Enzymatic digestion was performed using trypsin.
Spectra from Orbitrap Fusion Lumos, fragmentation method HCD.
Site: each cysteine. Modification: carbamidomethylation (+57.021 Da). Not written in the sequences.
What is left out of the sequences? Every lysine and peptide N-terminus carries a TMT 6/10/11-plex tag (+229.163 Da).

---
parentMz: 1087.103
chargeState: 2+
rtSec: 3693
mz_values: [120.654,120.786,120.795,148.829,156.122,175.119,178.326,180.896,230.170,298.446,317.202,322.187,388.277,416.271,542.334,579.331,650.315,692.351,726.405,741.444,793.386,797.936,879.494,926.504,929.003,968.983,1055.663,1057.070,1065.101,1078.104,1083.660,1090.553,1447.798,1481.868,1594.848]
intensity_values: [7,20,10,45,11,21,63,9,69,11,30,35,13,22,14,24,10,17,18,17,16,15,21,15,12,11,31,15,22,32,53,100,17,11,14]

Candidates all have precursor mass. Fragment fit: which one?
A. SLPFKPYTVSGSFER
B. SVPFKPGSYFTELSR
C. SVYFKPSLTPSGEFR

C fits best. Matching b and y ions: 3 for A, 4 for B and 16 for C.

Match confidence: 0.99
Ions assigned:
y1: 175.119
y2: 322.187
y7: 793.386
y10: 1090.553
y11: 1447.798
y12: 1594.848
y12 2+: 797.936
y14 2+: 929.003
b1: 317.202
b2: 416.271
b3: 579.331
b4: 726.405
b5: 1083.660
b9: 1481.868
b9 2+: 741.444
b13 2+: 926.504
a2: 388.277
a5: 1055.663
p-H2O 2+: 1078.104
cleaved tag: 230.170